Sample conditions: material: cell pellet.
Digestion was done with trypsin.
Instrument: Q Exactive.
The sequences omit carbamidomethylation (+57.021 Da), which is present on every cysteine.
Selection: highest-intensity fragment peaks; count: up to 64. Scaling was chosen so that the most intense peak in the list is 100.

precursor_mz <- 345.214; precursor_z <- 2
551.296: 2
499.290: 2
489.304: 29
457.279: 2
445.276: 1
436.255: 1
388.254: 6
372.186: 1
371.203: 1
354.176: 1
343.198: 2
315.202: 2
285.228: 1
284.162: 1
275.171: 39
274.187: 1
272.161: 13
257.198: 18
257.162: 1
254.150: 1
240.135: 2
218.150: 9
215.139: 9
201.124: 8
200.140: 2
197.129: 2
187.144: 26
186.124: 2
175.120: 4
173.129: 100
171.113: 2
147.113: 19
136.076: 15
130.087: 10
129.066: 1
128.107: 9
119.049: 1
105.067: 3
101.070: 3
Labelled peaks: 147.113 (y1+ +K), 218.150 (y2+ +A), 275.171 (y3+ +G), 388.254 (y4+ +I), 489.304 (y5+ +T), 201.124 (b2+ +SI), 130.087 (y1-NH3+), 200.140 (y2-H2O+), 257.162 (y3-H2O+), 284.162 (b3-H2O+), 173.129 (a2+), 101.070 (internal GA-CO), 129.066 (internal GA), 171.113 (internal IG), 187.144 (internal IT-CO), 197.129 (internal IT-H2O), 215.139 (internal IT), 254.150 (internal TIG-H2O), 272.161 (internal TIG), 343.198 (internal TIGA)
Putative peptide: SITIGAK
Probability: 0.98
Mods: none
Chemical formula: C30H56N8O10
Share of listed intensity explained: 80%
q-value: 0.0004